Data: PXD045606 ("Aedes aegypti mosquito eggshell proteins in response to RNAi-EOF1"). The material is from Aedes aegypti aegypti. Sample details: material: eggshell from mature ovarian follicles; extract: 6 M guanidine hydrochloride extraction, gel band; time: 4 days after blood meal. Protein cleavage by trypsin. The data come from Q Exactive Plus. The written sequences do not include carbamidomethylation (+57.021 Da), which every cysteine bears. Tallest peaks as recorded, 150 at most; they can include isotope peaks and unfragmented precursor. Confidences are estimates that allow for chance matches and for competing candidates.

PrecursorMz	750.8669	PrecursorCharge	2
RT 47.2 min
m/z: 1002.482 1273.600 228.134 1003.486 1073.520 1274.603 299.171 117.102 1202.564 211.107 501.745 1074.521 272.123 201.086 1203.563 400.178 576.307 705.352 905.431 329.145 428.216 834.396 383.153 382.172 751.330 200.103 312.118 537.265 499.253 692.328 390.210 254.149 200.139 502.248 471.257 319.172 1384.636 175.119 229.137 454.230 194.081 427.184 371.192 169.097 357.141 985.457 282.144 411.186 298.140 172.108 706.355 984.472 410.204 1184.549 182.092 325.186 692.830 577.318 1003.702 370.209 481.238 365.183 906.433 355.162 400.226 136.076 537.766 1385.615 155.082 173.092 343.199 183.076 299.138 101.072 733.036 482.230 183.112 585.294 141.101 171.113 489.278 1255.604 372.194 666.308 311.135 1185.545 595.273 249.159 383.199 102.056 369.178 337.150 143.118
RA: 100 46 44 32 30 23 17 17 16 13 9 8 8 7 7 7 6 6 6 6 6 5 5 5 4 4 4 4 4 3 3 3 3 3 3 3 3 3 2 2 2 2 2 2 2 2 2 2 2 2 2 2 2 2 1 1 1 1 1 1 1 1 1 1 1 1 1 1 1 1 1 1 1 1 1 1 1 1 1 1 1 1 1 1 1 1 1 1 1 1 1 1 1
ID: VQAEAPAEESVAGSR 0.99
PTMs: none
Precursor error: -1.6 ppm
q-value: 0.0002
Source protein: AAEL008449-PA (AaeL_AAEL008449, A0A1S4FJH8)
Protein positions: 390-404
Marked peaks: y10 (1002.48); y13 (1273.60); b2 (228.13); y10 isotope (1003.49); y11 (1073.52); y13 isotope (1274.60); b3 (299.17); y12 (1202.56); b2-17 (211.11); y10^2+ (501.75); y11 isotope (1074.52); int. AEA (272.12); int. AE (201.09); y12 isotope (1203.56); y6 (576.31); y7 (705.35); y9 (905.43); int. QAE (329.15); b4 (428.22); y8 (834.40); int. QA (200.10); y11^2+ (537.27); b5 (499.25); y14-18^2+ (692.33); y4 (390.21); a2 (200.14); y10^2+ isotope (502.25); a5 (471.26); y3 (319.17); y14-17 (1384.64); y1 (175.12); b2 isotope (229.14); int. PAEE (427.18); int. AP (169.10); y10-17 (985.46); b3-17 (282.14); b4-17 (411.19); int. EAP (298.14); int. QA-28 (172.11); y7 isotope (706.36); y10-18 (984.47); b4-18 (410.20); y12-18 (1184.55); y14-18^2+ isotope (692.83); b5-18 (481.24); y9 isotope (906.43); y11^2+ isotope (537.77); int. AE-28 (173.09); int. AE-18 (183.08); imm(Q) (101.07); int. AP-28 (141.10); int. VA (171.11); y5 (489.28); int. QAE-18 (311.14); y12-18 isotope (1185.55); imm(E) (102.06); int. AEAP (369.18); int. VA-28 (143.12)